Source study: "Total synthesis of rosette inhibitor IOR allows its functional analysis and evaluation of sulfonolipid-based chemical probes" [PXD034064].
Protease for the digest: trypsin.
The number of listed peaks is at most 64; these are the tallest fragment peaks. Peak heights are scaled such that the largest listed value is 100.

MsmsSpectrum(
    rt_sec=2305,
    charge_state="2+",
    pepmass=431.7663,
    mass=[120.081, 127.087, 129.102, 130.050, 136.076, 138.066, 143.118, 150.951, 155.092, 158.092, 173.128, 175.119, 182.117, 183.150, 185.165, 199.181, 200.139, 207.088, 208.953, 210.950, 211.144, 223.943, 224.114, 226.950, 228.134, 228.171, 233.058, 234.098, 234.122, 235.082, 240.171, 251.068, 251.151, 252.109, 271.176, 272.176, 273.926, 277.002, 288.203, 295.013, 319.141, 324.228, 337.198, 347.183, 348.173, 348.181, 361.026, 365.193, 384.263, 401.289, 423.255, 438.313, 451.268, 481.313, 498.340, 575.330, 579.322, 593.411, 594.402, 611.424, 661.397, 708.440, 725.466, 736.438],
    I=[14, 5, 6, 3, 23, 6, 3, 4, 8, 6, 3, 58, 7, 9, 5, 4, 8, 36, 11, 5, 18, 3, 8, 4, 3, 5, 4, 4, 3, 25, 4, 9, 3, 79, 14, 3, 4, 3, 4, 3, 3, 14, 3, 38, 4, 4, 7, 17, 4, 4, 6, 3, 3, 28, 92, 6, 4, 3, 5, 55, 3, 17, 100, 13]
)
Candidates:
1) HNIPLLR | 0.99
Chemical formula: C39H67N13O9
Theoretical neutral mass: 861.5185 Da
Error: -0.5 ppm
Share of listed intensity explained: 73%
Backbone bonds with an ion: 6 of 6
Source protein: Propionyl-CoA carboxylase alpha chain, mitochondrial (PTSG_01139, F2U0X4)
Position in protein: 457-463
Residues the ladder does not order: none
Explained peaks: 725.466 (y6), 498.340 (y4), 252.109 (b2), 175.119 (y1), 611.424 (y5), 347.183 (b3-H2O), 481.313 (y4-NH3), 235.082 (b2-NH3), 211.144 (IP internal), 365.193 (b3), 708.440 (y6-NH3), 324.228 (IPL internal), 271.176 (y2-NH3), 183.150 (IP-CO internal), 200.139 (NI-CO internal), 224.114 (a2), 575.330 (b5), 423.255 (p-NH3++), 158.092 (y1-NH3), 594.402 (y5-NH3), 234.098 (b2-H2O), 401.289 (y3), 288.203 (y2), 384.263 (y3-NH3), 337.198 (a3), 228.134 (NI internal)